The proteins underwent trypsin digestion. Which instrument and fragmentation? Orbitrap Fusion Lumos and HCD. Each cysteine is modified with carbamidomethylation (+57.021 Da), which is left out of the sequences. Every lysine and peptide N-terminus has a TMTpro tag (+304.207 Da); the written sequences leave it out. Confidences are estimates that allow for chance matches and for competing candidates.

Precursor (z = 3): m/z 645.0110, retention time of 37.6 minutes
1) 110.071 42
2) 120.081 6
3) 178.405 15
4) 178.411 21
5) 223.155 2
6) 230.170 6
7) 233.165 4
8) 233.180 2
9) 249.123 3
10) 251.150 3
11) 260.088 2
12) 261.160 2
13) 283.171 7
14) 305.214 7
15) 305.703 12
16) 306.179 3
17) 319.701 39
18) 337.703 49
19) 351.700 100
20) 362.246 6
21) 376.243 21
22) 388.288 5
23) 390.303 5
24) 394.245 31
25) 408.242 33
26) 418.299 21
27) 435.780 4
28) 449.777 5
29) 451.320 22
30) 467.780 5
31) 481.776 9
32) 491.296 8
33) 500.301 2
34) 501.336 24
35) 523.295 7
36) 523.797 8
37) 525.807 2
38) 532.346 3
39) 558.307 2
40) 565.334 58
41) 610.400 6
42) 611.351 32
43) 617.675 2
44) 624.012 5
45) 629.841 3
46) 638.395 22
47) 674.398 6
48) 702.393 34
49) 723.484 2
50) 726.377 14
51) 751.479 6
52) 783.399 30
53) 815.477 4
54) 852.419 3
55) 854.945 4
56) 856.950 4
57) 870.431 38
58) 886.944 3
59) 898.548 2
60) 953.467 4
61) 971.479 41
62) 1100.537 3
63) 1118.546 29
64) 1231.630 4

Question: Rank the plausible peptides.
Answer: LM(ox)HLFTSGDCK
Posterior probability: 0.99

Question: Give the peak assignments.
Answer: 451.320 y1+; 611.351 y2+; 306.179 y2++; 726.377 y3+; 783.399 y4+; 870.431 y5+; 971.479 y6+; 1118.546 y7+; 1231.630 y8+; 418.299 b1+; 565.334 b2+; 702.393 b3+; 351.700 b3++; 815.477 b4+; 408.242 b4++; 481.776 b5++; 852.419 y5-H2O+; 953.467 y6-H2O+; 1100.537 y7-H2O+; 501.336 b2-CH4SO+; 638.395 b3-CH4SO+; 751.479 b4-CH4SO+; 898.548 b5-CH4SO+; 523.295 b6-H2O++; 390.303 a1+; 674.398 a3+; 223.155 internal-HL-CO; 233.165 internal-LF-CO; 249.123 internal-FT; 251.150 internal-HL; 260.088 internal-SGD; 261.160 internal-LF; 110.071 imm H; 120.081 imm F; 305.214 tag ion; 523.797 b6-H2O++ 13C

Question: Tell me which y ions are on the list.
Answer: y1, y2, y3, y4, y5, y6, y7 and y8.

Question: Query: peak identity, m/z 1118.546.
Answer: The peak at m/z 1118.546 comes from y7+, that is, the last 7 residues (FTSGDCK), charge 1+.

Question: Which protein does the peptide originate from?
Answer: Gem-associated protein 6 (GEMIN6, Q8WXD5), residues 82 to 92.